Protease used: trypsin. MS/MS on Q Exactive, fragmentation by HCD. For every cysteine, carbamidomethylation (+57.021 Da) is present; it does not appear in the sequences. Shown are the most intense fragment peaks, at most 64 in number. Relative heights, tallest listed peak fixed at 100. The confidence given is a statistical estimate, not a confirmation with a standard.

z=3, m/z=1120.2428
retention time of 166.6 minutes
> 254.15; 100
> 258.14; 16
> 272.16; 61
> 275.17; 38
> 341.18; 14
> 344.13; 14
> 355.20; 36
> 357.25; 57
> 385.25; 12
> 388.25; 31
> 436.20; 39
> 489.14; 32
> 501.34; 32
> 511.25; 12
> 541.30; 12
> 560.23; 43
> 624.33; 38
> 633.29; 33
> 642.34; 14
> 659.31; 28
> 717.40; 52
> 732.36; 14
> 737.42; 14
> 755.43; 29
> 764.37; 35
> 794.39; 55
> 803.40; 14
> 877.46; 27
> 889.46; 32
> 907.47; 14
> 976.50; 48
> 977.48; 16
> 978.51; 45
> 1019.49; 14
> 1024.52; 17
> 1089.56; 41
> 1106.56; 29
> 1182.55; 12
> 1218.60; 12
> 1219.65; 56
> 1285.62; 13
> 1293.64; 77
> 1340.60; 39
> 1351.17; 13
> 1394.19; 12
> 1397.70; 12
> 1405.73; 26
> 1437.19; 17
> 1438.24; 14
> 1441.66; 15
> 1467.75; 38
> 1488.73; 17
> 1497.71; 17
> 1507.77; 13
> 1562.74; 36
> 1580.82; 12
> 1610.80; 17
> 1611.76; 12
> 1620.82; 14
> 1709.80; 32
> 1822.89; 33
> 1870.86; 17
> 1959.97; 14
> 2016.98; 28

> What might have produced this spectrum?
#1 LTGLTSSIPDMILGHLFSQEELSGN(deam)SELIQK | 98%

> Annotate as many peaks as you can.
{"254.15": "b(3)-H2O", "258.14": "y(2)-NH3", "272.16": "b(3)", "275.17": "y(2)", "344.13": "PDM internal", "357.25": "a(4)", "385.25": "b(4)", "388.25": "y(3)", "501.34": "y(4)", "642.34": "b(7)-H2O", "717.40": "y(6)", "755.43": "b(8)-H2O", "889.46": "y(8)", "976.50": "y(9)", "1089.56": "y(10)", "1218.60": "y(11)", "1293.64": "y(23)++", "1437.19": "y(26)++", "1562.74": "y(14)", "1709.80": "y(15)", "1822.89": "y(16)", "1959.97": "y(17)", "2016.98": "y(18)"}

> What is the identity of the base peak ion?
m/z 254.15 = b(3)-H2O; the first 3 residues (LTG), charge 1+ after loss of water.

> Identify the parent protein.
Protein NDRG2 (Ndrg2, Q9QYG0), residues 186 to 216.